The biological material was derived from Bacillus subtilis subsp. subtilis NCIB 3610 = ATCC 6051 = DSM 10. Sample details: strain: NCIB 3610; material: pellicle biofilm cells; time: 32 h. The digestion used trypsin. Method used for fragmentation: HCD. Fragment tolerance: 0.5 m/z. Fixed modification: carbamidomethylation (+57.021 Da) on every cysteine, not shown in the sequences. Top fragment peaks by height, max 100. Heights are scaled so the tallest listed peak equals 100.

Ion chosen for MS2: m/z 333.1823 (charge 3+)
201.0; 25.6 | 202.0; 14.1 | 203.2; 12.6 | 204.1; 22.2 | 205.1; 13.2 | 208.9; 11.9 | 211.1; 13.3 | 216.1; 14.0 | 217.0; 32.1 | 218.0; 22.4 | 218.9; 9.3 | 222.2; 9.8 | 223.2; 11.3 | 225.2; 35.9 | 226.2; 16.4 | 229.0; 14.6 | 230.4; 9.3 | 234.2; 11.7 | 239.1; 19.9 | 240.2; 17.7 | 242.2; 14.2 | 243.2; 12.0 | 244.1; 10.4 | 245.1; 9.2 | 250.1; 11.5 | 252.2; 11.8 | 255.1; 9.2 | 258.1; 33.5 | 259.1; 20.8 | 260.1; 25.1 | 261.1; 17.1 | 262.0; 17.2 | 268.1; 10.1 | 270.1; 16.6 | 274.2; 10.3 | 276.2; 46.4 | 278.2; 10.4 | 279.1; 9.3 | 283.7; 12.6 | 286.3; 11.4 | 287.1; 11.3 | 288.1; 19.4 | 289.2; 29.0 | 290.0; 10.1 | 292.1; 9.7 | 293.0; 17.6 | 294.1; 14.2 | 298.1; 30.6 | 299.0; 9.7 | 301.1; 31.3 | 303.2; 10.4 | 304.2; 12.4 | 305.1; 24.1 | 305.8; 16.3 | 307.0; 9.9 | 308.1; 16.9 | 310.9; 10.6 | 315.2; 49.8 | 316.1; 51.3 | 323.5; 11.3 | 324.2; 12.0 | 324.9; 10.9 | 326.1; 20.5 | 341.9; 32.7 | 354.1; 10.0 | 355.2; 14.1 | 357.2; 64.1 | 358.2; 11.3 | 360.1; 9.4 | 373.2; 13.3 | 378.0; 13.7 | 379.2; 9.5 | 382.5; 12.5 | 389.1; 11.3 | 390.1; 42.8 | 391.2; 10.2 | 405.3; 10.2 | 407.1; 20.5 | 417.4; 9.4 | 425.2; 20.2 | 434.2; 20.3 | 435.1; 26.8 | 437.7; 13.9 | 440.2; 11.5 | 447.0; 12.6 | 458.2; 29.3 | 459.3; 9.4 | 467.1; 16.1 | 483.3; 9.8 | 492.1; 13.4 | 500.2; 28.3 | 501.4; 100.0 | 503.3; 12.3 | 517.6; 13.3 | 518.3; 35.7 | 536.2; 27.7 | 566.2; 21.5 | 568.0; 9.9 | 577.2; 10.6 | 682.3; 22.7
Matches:
#1 SEVSHTPLK - 0.99
Mods: none; Chemical formula: C43H72N12O15; Precursor mass error: +1.1 ppm; Matched intensity: 18%; Bond coverage: 6 of 8; Protein match: Uncharacterized HTH-type transcriptional regulator YdzF (ydzF, O31494); Position in protein: 70-78; Species: Bacillus subtilis; Neutral mass: 996.525 Da; Order not shown by the fragments: S1-E2, L8-K9
Annotation: y2 260.1, y3 357.2, y4 458.2, y5^2+ 298.1, y6 682.3, y6^2+ 341.9, b2 217.0, b3 316.1, a3 288.1, y3 iso1 358.2, y4 iso1 459.3